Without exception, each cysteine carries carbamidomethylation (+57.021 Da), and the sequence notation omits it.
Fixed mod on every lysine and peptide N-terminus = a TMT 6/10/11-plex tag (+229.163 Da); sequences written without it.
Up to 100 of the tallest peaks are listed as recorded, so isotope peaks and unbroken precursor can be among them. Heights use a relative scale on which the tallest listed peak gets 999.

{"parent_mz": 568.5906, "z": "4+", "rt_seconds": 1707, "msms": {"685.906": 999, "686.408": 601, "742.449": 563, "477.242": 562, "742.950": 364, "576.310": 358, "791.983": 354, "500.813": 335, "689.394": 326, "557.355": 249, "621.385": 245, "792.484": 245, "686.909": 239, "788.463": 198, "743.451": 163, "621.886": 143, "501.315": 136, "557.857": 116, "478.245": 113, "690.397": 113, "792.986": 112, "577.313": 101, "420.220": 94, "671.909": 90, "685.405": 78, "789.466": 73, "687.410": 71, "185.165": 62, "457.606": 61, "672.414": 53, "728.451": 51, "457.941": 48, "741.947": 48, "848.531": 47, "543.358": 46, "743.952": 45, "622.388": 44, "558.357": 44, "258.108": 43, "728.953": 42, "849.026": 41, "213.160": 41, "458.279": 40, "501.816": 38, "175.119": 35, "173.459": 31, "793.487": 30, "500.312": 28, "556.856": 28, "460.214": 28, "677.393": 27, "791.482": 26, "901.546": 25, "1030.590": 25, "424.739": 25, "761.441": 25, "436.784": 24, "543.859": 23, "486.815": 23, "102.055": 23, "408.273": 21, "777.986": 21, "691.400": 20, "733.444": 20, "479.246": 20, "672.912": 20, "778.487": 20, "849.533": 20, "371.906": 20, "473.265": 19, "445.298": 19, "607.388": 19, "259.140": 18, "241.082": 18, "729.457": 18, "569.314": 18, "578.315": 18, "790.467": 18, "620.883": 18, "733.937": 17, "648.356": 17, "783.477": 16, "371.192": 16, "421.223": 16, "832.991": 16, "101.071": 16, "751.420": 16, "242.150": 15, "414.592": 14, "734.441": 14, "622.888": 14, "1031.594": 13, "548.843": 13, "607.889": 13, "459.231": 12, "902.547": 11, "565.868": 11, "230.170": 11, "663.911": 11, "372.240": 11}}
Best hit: LDKGQIQEIVLVGGSTR, 0.99
Modified residues: only the fixed ones
Precursor error: -1.4 ppm
Intensity explained: 87%
Bond coverage: 12 of 16
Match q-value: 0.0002
From protein: Heat shock-related 70 kDa protein 2 (HSPA2, P54652)
Location: 329-345
Species: Homo sapiens
Observed mass: 2270.333 Da
Residues the ladder does not order: L1-K3, G14-T16
Peak assignments:
ion	m/z
immonium Q	101.071
immonium E	102.055
y1+	175.119
internal IV-CO	185.165
internal IV	213.160
whole tag	230.170
internal QI	242.150
internal QE	258.108
y2-NH3+	259.140
internal IQE	371.192
b3++	408.273
y4+	420.220
y4+ isotope	421.223
b4++	436.784
y5-H2O+	459.231
y5-NH3+	460.214
y5+	477.242
y5+ isotope	478.245
y5+ 2nd isotope	479.246
b5++	500.813
b5++ isotope	501.315
b5++ 2nd isotope	501.816
b6-NH3++	548.843
b6++	557.355
b6++ isotope	557.857
b6++ 2nd isotope	558.357
y6+	576.310
y6+ isotope	577.313
y6+ 2nd isotope	578.315
b7++	621.385
b7++ isotope	621.886
b7++ 2nd isotope	622.388
b7++ 3rd isotope	622.888
b8-NH3++	677.393
b8++	685.906
b8++ isotope	686.408
b8++ 2nd isotope	686.909
b8++ 3rd isotope	687.410
y7+	689.394
y7+ isotope	690.397
y7+ 2nd isotope	691.400
b9-H2O++	733.444
b9++	742.449
b9++ isotope	742.950
b9++ 2nd isotope	743.451
b9++ 3rd isotope	743.952
b10-NH3++	783.477
y8+	788.463
y8+ isotope	789.466
y8+ 2nd isotope	790.467
b10++	791.983
b10++ isotope	792.484
b10++ 2nd isotope	792.986
b10++ 3rd isotope	793.487
b11++	848.531
b11++ isotope	849.026
b11++ 2nd isotope	849.533
y9+	901.546
y9+ isotope	902.547
y10+	1030.590
y10+ isotope	1031.594

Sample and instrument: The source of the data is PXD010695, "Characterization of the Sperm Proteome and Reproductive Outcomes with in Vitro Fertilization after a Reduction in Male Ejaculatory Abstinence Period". The sample comes from Homo sapiens. Sample conditions: material: sperm from semen; clinical group: normal. Protein digestion was performed with trypsin. Instrument = Orbitrap Fusion; fragmentation = HCD.